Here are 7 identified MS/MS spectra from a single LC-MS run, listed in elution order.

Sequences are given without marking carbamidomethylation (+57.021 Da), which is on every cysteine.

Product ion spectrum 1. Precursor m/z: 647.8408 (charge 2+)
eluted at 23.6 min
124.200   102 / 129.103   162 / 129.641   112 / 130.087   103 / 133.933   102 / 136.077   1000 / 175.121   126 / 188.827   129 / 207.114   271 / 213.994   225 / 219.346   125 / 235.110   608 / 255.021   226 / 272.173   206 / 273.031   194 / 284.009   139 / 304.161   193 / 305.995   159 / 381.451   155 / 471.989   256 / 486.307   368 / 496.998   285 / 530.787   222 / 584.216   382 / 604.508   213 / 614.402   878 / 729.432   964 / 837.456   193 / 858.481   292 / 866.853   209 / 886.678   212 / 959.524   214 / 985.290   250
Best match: YATTEN[+0.9840]KTLPR 99%
Elemental formula: C56H91N15O20; Error: +8.2 ppm; Protein match: BAR/IMD domain-containing adapter protein 2 (BAIAP2, Q9UQB8); Organism: Homo sapiens; Precursor neutral mass: 1293.667 Da
Peak assignments:
ion	m/z
imm. Y	136.077
y6	729.432
y5	614.402
b2	235.110
y4	486.307
y7	858.481
a2	207.114
y9++	530.787
y8	959.524
y2	272.173
y1	175.121

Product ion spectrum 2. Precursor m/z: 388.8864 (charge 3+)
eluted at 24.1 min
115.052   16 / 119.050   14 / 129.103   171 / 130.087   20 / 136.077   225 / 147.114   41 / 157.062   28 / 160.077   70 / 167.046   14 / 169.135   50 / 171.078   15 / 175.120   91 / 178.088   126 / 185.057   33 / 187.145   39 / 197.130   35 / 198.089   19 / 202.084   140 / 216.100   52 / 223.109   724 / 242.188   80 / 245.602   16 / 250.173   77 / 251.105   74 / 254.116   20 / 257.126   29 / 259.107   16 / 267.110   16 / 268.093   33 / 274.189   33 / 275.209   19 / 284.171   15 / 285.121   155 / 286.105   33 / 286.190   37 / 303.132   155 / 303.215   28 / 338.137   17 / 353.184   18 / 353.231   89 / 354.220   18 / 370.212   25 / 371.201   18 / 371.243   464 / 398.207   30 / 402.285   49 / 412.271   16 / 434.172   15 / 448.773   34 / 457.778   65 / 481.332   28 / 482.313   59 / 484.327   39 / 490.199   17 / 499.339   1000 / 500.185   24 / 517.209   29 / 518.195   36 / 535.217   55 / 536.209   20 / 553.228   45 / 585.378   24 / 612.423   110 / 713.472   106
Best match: SYSNTLPVRK 99%
Elemental formula: C51H85N15O16; Error: +6.4 ppm; Protein match: BAR/IMD domain-containing adapter protein 2 (BAIAP2, Q9UQB8); Organism: Homo sapiens; Precursor neutral mass: 1163.637 Da
Peak assignments:
ion	m/z
y4	499.339
a2	223.109
imm. Y	136.077
y1-H2O	129.103
int SNT-H2O	285.121
int SNT	303.132
int SN	202.084
y5	612.423
y6	713.472
int PVR	353.231
y4++	250.173
b2	251.105
y8++	457.778
y4-NH3	482.313
b5-H2O	535.217
int NT	216.100
int PV-CO	169.135
y3	402.285
b5	553.228
y1	147.114
y2-NH3	286.190
int PV	197.130
y8-H2O++	448.773
y2	303.215
y4-H2O	481.332
y1-NH3	130.087
int NT-H2O	198.089
b3	338.137
b4-H2O	434.172

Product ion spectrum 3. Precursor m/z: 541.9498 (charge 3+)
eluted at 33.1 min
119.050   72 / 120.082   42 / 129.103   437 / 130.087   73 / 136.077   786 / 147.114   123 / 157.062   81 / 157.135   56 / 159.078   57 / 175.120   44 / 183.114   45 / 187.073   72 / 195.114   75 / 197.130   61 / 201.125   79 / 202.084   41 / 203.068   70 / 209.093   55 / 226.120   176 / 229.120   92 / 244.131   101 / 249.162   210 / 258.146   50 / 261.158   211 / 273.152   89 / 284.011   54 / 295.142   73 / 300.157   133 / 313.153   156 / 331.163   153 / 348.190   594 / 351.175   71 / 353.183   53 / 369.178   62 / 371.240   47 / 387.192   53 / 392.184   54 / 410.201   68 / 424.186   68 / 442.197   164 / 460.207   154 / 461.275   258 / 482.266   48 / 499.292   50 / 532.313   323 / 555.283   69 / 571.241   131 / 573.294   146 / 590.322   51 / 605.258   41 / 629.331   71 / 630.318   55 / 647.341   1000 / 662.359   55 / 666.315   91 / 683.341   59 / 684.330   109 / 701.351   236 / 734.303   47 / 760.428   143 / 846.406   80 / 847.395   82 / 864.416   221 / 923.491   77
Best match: SDKELQYIDAISNK 99%
Elemental formula: C70H114N18O26; Error: +7.6 ppm; Protein match: BAR/IMD domain-containing adapter protein 2 (BAIAP2, Q9UQB8); Organism: Homo sapiens; Precursor neutral mass: 1622.828 Da
Peak assignments:
ion	m/z
y6	647.341
imm. Y	136.077
y3	348.190
y1-H2O	129.103
y5	532.313
y4	461.275
b6	701.351
b7	864.416
y2	261.158
b4-H2O	442.197
b3-H2O	313.153
b4	460.207
b3	331.163
b5	573.294
y7	760.428
int IDA	300.157
y1	147.114
b6-NH3	684.330
y2-NH3	244.131
int ID	229.120
b7-NH3	847.395
b7-H2O	846.406
int IS	201.125
y8	923.491
y1-NH3	130.087
int DA	187.073
y6-H2O	629.331
b2	203.068
b5-H2O	555.283
b6-H2O	683.341
int DA-CO	159.078
y6-NH3	630.318
int YID	392.184
int DAIS	387.192
int KELQ	499.292
y5-NH3++	258.146
int IS-H2O	183.114
int SN	202.084

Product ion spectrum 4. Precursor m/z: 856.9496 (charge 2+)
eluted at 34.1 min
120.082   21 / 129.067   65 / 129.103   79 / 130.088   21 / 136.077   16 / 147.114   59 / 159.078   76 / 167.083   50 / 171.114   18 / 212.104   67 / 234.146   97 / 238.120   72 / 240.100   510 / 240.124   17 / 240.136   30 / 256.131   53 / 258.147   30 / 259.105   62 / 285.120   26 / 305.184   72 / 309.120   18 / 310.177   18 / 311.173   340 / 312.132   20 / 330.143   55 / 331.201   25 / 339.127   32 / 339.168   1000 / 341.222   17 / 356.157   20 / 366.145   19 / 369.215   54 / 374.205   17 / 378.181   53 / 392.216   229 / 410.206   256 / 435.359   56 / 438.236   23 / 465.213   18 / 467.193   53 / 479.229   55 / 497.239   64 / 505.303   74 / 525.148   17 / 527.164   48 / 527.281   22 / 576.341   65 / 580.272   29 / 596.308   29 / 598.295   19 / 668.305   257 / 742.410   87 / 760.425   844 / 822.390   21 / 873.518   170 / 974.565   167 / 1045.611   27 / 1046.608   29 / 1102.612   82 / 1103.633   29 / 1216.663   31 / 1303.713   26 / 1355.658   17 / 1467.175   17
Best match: [-17.0265]-QQVASNGATLPSALSASK 99%
Elemental formula: C72H121N21O27; Error: +6.2 ppm; Protein match: BAR/IMD domain-containing adapter protein 2 (BAIAP2, Q9UQB8); Organism: Homo sapiens; Precursor neutral mass: 1711.885 Da
Peak assignments:
ion	m/z
b3	339.168
y8	760.425
b2	240.100
a3	311.173
b7	668.305
b4	410.206
y4	392.216
y9	873.518
y10	974.565
y2	234.146
y8-H2O	742.410
y12	1102.612
y1-H2O	129.103
int AS	159.078
y5	505.303
y3	305.184
int PSA-H2O	238.120
a2	212.104
int GA	129.067
y6	576.341
b5	497.239
int SNG	259.105
y1	147.114
int ASNG	330.143
b5-H2O	479.229
int LPSA	369.215
int PSA	256.131
y13	1216.663
int VAS	258.147
int VAS-H2O	240.136
y1-NH3	130.088
int VA	171.114
y4-H2O	374.205

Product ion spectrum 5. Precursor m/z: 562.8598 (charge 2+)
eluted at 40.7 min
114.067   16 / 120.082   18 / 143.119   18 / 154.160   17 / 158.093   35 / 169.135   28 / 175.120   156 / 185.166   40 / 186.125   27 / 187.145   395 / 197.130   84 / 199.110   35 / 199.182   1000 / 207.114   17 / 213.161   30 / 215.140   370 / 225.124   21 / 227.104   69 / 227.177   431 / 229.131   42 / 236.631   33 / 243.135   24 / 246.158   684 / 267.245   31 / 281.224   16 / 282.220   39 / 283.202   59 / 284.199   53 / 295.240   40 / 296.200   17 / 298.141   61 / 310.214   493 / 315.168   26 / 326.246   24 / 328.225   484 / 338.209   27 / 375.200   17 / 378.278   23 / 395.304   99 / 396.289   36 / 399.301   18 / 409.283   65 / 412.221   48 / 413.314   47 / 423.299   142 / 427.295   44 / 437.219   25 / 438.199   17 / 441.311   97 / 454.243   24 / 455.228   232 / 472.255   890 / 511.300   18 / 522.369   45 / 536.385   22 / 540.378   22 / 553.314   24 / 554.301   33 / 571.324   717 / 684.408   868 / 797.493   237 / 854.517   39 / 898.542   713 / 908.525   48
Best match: LITLLVPEAR 99%
Elemental formula: C52H93N13O14; Error: +7.6 ppm; Protein match: BAR/IMD domain-containing adapter protein 2 (BAIAP2, Q9UQB8); Organism: Homo sapiens; Precursor neutral mass: 1123.705 Da
Peak assignments:
ion	m/z
a2	199.182
y4	472.255
y6	684.408
y5	571.324
y8	898.542
y2	246.158
b3-H2O	310.214
b3	328.225
b2	227.177
int IT-CO	187.145
int IT	215.140
y7	797.493
y4-NH3	455.228
y1	175.120
b4-H2O	423.299
b4	441.311
int VP	197.130
int PE	227.104
int PEA	298.141
a4	413.314
int TLLV	427.295
y2-NH3	229.131
int LV-CO	185.166
y1-NH3	158.093
int PE-CO	199.110
y5-NH3	554.301
int LV	213.161
int VP-CO	169.135
y5-H2O	553.314
y4-H2O	454.243
int LLV	326.246
b5-H2O	536.385
y3	375.200

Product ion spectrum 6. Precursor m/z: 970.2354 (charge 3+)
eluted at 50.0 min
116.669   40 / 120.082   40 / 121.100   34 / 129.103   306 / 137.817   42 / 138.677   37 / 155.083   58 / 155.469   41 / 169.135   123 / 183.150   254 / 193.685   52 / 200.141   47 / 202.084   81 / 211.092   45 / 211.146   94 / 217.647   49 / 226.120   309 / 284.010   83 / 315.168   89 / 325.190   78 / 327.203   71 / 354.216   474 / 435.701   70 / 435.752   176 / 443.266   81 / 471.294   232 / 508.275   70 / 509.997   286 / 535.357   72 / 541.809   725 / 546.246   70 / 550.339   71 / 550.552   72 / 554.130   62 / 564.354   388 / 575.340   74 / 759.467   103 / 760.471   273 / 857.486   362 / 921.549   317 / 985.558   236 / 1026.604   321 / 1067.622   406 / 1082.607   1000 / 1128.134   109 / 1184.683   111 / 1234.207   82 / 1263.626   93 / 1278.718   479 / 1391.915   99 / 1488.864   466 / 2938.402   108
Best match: KSNLVISDPIPGAKPLPVPPELAPFVGR 90%
Elemental formula: C136H222N34O36; Error: +8.9 ppm; Protein match: BAR/IMD domain-containing adapter protein 2 (BAIAP2, Q9UQB8); Organism: Homo sapiens; Precursor neutral mass: 2907.684 Da
Peak assignments:
ion	m/z
y10	1082.607
y10++	541.809
y12	1278.718
int PGAK	354.216
y14	1488.864
b10	1067.622
int PIPGAK	564.354
b8	857.486
y20++	1026.604
y18++	921.549
int PGA	226.120
int PI-CO	183.150
y9	985.558
y8-H2O++	435.752
y7	759.467
int PI	211.146
y6-NH3++	315.168
int SN	202.084
b4	443.266
y5	575.340
int NLV	327.203
int PG	155.083
int AK	200.141
imm. F	120.082

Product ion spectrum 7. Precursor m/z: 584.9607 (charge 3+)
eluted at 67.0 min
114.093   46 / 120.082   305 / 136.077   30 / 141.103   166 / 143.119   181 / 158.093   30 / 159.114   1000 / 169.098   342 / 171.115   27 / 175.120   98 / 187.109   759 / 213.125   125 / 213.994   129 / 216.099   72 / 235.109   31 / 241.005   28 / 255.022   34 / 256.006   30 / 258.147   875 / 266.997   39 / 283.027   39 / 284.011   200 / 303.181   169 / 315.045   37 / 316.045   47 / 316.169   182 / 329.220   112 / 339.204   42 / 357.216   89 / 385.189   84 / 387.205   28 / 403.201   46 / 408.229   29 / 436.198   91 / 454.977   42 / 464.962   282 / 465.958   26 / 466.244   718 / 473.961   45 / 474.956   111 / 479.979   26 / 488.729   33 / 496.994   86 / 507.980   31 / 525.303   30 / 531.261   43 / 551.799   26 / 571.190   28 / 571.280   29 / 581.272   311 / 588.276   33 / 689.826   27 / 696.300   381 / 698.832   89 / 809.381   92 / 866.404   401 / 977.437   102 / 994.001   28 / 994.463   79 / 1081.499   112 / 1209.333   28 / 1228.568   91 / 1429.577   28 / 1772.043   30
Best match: SVAVPAFSQGLDDYGAR 99%
Elemental formula: C77H117N21O26; Error: +7.1 ppm; Protein match: BAR/IMD domain-containing adapter protein 2 (BAIAP2, Q9UQB8); Organism: Homo sapiens; Precursor neutral mass: 1751.860 Da
Peak assignments:
ion	m/z
a2	159.114
b3	258.147
b2	187.109
y4	466.244
y8	866.404
y6	696.300
b2-H2O	169.098
y5	581.272
imm. F	120.082
int PAF	316.169
int VA-CO	143.119
y3	303.181
a4	329.220
y10	1081.499
y9-NH3	977.437
y1	175.120
y7	809.381
y11	1228.568
b4	357.216
y13++	698.832
y9	994.463
int SQ	216.099
int PAFS	403.201
int PAFSQ	531.261
b4-H2O	339.204
y9-H2O++	488.729
int FS	235.109
y1-NH3	158.093
imm. Y	136.077
b6	525.303
int VA	171.115
y13-H2O++	689.826

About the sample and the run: The sample under study is from Homo sapiens. Method used for fragmentation: HCD.